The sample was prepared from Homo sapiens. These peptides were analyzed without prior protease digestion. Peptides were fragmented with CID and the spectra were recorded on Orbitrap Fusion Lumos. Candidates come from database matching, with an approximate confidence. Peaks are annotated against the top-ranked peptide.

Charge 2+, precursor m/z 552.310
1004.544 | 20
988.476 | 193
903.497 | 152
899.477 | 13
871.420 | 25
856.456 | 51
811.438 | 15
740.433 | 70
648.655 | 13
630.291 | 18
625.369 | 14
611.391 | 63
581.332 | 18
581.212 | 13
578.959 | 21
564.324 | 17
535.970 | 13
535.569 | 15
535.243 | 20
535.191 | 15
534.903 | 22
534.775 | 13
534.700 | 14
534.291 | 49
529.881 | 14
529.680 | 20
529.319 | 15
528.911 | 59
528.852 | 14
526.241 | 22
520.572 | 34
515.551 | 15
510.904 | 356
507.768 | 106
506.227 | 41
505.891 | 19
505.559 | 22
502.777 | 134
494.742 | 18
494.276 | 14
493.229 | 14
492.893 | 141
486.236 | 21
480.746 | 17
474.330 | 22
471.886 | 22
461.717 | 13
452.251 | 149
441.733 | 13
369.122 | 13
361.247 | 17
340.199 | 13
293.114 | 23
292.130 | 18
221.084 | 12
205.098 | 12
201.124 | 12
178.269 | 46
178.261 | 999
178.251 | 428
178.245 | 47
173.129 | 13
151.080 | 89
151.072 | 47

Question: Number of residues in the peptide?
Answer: Residue count: 9.

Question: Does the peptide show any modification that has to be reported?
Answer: No.

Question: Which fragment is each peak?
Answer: 361.247 -> y3 +ITK, 474.330 -> y4 +L, 611.391 -> y5 +H, 740.433 -> y6 +E, 903.497 -> y7 +Y, 452.251 -> y7^2+, 1004.544 -> y8 +T, 502.777 -> y8^2+, 201.124 -> b2 +VT, 493.229 -> b4 +YE, 630.291 -> b5 +H, 856.456 -> b7 +LI, 173.129 -> a2

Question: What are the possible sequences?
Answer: VTYEHLITK (prob. 0.99)